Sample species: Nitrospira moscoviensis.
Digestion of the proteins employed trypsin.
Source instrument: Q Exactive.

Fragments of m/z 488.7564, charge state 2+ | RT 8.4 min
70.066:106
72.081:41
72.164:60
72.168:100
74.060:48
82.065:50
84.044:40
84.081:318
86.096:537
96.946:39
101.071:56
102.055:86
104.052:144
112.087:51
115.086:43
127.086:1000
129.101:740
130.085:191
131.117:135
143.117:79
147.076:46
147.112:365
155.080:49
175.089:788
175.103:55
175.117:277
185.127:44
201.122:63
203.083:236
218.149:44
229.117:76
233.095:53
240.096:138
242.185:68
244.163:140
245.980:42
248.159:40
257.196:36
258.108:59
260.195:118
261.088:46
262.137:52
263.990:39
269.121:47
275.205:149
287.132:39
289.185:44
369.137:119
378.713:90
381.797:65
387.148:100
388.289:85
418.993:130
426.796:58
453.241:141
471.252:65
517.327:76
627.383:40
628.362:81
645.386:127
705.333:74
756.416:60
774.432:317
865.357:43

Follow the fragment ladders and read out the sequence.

The precursor ion (m/z 488.7564, charge 2+) has a neutral mass of 975.498 Da.

y series, read from the C-terminus, beginning at water plus a proton (19.018):
y1 147.112: +128.094 = K
y2 275.205: +128.093 = K
y3 388.289: +113.084 = L/I
y4 517.327: +129.038 = E
y5 645.386: +128.059 = Q
y6 774.432: +129.046 = E
How far from the last y ion to MH+? 202.07 = a gap consistent with A + M, or C + V, or D + S

Combined: [202.07]EQELKK. These steps give only the mass of each gap. Each L may be isoleucine.

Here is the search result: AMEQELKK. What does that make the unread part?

202.07: AM, 202.078 by calculation
Its calculated mass is 975.506 Da, and the precursor gives 975.498.

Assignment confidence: high, 99%
Interpreted peaks: a2 (175.09) | y1-H2O (129.10) | immonium L/I (86.10) | y1 (147.11) | immonium K-NH3 (84.08) | y6 (774.43) | b2 (203.08) | y1-NH3 (130.09) | y2 (275.21) | immonium M (104.05) | y7 2+ (453.24) | y5 (645.39) | internal EQE-H2O (369.14) | internal EQE (387.15) | y6-H2O 2+ (378.71) | immonium E (102.06) | y3 (388.29) | y5-NH3 (628.36) | y4 (517.33) | y6-H2O (756.42) | immonium Q (101.07) | y5-H2O (627.38) | immonium E-H2O (84.04) | y2-H2O (257.20)